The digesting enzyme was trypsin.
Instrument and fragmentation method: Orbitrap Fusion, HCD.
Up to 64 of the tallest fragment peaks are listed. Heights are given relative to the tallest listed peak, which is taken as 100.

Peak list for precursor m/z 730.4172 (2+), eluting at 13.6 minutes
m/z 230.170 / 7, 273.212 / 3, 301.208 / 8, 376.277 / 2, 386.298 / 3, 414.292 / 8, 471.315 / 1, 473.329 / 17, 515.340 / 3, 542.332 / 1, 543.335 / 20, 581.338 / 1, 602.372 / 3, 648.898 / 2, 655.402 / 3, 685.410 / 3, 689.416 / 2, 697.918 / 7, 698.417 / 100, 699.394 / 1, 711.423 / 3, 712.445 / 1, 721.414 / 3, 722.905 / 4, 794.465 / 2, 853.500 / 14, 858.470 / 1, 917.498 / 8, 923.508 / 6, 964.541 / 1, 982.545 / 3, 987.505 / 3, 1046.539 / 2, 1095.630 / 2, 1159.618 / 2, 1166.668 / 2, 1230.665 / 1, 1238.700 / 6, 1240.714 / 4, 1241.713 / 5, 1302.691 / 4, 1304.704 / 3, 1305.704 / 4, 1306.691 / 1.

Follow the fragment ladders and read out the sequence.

Given a precursor m/z of 730.4172 and a charge of 2+, the neutral mass equals 1458.820 Da.

Series: y; read from: C-terminus; start: water plus a proton (19.018):
y1 376.277: +357.259 = K(+229.16)
y2 473.329: +97.052 = P
y3 602.372: +129.043 = E
y? 917.498: +315.126 = tentatively E + W, order unknown
y? 1046.539: +129.041 = E
y? 1159.618: +113.079 = L/I
Last y -> MH+ (whole peptide): 300.21 = A with the terminal +229.16

b ions read from the N-terminal end; the starting point is a proton (1.007):
b1 301.208: +300.201 = A with the terminal +229.16
b2 414.292: +113.084 = L/I
b3 543.335: +129.043 = E
b5 711.423: +168.088 = tentatively A + P, order unknown
b7 987.505: +276.082 = tentatively E + M(+15.99), order unknown
Step from the final b ion to the whole peptide (MH+ - H2O): 454.31 = tentatively K(+229.16) + P, order unknown

The complement of y 602.372 lies 147.04 from b 711.423: M(+15.99)

So far the sequence reads (+229.16)-ALE<168.088>M(+15.99)EPK(+229.16), with masses in place of the unread parts. Read L as L or I.

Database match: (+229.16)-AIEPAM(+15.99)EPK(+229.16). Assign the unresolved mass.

PA weighs 168.090, for the gap of 168.088.
The whole peptide comes to 1458.816 Da, against 1458.820 measured.

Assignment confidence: 99%
Interpreted peaks: 376.277 is y1; 473.329 is y2; 602.372 is y3; 917.498 is y6; 1046.539 is y7; 1159.618 is y8; 301.208 is b1; 414.292 is b2; 543.335 is b3; 711.423 is b5; 987.505 is b7; 685.410 is y4-64; 853.500 is y6-64; 982.545 is y7-64; 1095.630 is y8-64; 794.465 is b6-64; 923.508 is b7-64; 273.212 is a1; 386.298 is a2; 515.340 is a3; 698.417 is parent-64(2+); 721.414 is parent-18(2+); 230.170 is whole tag